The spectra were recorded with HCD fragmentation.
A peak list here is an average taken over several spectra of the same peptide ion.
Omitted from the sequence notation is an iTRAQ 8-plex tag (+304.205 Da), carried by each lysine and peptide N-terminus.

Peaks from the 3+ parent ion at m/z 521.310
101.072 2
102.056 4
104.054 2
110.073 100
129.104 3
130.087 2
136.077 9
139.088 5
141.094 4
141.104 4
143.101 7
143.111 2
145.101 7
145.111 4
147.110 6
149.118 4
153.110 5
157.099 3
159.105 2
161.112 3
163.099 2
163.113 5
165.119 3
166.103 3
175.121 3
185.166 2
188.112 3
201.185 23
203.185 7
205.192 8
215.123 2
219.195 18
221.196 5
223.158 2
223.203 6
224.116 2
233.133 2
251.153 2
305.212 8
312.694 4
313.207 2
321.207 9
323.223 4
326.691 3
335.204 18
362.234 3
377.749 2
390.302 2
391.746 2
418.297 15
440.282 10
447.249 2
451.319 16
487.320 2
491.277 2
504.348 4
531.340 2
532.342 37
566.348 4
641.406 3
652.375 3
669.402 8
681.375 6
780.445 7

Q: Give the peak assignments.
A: y1 (451.319), y2 (566.348), y3 (681.375), y4 (780.445), b1 (418.297), b2 (532.342), b3 (669.402), b3 2+ (335.204), b4 2+ (391.746), b3-NH3 (652.375), b3-NH3 2+ (326.691), a1 (390.302), a2 (504.348), a3 (641.406), HL-CO internal (223.158), HL internal (251.153), Imm-H (110.073), whole tag (305.212)

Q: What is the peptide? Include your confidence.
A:
1. LNHLVDDK: almost certain, 99%